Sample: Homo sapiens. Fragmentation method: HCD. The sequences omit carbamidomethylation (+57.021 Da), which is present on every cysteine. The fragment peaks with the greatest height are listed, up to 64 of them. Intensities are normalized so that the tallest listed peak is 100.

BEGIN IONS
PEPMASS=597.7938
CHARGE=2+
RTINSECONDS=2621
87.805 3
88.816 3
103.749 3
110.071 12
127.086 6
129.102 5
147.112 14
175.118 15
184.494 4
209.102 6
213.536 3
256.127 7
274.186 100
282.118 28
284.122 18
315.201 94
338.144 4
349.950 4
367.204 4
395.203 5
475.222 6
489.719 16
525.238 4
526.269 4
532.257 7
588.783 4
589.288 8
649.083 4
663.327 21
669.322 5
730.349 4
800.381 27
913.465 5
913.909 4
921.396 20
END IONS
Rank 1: SGHIHHHDVR (99%)
Mods: none; Monoisotopic mass: 1193.5802 Da; Explained intensity: 55%; Observed mass: 1193.573 Da; Residues the ladder does not order: S1-H3, H7-D8
Ions assigned: 175.118 = y1, 274.186 = y2, 526.269 = y4, 663.327 = y5, 800.381 = y6, 913.465 = y7, 282.118 = b3, 395.203 = b4, 532.257 = b5, 669.322 = b6, 921.396 = b8, 367.204 = a4, 588.783 = prec-H2O^2, 589.288 = prec-NH3^2, 110.071 = immonium H